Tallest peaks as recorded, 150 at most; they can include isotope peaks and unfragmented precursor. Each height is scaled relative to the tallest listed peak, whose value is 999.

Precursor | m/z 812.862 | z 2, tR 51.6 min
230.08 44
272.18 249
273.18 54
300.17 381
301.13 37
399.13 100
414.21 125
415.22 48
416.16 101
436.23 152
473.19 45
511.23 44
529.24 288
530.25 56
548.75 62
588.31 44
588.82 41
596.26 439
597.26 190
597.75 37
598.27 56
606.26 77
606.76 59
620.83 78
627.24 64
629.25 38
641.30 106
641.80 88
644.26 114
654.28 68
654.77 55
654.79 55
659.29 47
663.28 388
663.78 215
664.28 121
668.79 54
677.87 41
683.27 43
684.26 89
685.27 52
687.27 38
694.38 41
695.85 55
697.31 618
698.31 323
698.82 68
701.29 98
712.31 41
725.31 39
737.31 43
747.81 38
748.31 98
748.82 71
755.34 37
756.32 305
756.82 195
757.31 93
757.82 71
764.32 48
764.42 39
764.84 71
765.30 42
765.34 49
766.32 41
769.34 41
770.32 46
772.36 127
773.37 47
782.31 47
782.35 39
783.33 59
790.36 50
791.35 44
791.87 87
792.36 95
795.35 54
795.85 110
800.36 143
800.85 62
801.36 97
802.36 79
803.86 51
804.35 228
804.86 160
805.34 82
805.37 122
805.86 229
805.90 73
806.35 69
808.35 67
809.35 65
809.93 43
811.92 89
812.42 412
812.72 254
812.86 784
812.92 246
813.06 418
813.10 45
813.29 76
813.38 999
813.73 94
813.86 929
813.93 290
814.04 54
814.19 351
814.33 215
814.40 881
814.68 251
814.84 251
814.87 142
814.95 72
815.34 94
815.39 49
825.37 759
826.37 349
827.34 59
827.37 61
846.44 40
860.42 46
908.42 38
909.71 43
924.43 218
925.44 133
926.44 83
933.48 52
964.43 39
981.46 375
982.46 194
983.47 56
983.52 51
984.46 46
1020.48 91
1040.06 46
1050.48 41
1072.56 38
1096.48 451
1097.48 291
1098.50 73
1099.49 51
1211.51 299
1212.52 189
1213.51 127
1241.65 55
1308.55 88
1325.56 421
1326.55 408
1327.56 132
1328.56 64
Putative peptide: LWNDN[Deamidated]GVQTC[Carbamidomethyl]FNR, probability 99%
Mods: deamidation on N5 and carbamidomethylation on C10
Formula: C69H101N21O23S
Explained intensity: 54%
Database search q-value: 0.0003
Explained peaks: 436.23 -> y3 +FNR, 596.26 -> y4 +C[Carbamidomethyl], 697.31 -> y5 +T, 825.37 -> y6 +Q, 924.43 -> y7 +V, 981.46 -> y8 +G, 1096.48 -> y9 +N[Deamidated], 548.75 -> y9++, 1211.51 -> y10 +D, 606.26 -> y10++, 1325.56 -> y11 +N, 663.28 -> y11++, 756.32 -> y12++ +W, 300.17 -> b2 +LW, 414.21 -> b3 +N, 529.24 -> b4 +D, 644.26 -> b5 +N[Deamidated], 701.29 -> b6 +G, 800.36 -> b7 +V, 808.35 -> y6-NH3, 964.43 -> y8-NH3, 597.75 -> y10-NH3++, 654.28 -> y11-H2O++, 654.77 -> y11-NH3++, 747.81 -> y12-NH3++, 511.23 -> b4-H2O, 627.24 -> b5-NH3, 683.27 -> b6-H2O, 684.26 -> b6-NH3, 782.35 -> b7-H2O, 783.33 -> b7-NH3, 272.18 -> a2, 772.36 -> a7, 803.86 -> precursor-H2O++, 804.35 -> precursor-NH3++, 812.86 -> precursor++, 230.08 -> internal-ND, 301.13 -> internal-WN, 416.16 -> internal-WND, 273.18 -> a2 M+1, 415.22 -> b3 M+1, 530.25 -> b4 M+1, 597.26 -> y4 M+1, 598.27 -> y4 M+2, 606.76 -> y10++ M+1, 654.79 -> y11-H2O++ M+1, 663.78 -> y11++ M+1, 664.28 -> y11++ M+2, 685.27 -> b6-NH3 M+1, 698.31 -> y5 M+1, 756.82 -> y12++ M+1, 773.37 -> a7 M+1, 801.36 -> b7 M+1, 802.36 -> b7 M+2, 804.86 -> precursor-NH3++ M+1, 809.35 -> y6-NH3 M+1, 826.37 -> y6 M+1, 925.44 -> y7 M+1, 926.44 -> y7 M+2, 982.46 -> y8 M+1, 983.47 -> y8 M+2, 1097.48 -> y9 M+1, 1212.52 -> y10 M+1, 1326.55 -> y11 M+1, 1327.56 -> y11 M+2, 1328.56 -> y11 M+3

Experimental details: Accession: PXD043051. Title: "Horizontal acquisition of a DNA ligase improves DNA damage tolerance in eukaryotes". The sample analysed here came from Adineta vaga. Sample details: material: whole animal soluble protein extract. Digestion was done with trypsin. The instrument in this experiment was timsTOF Pro.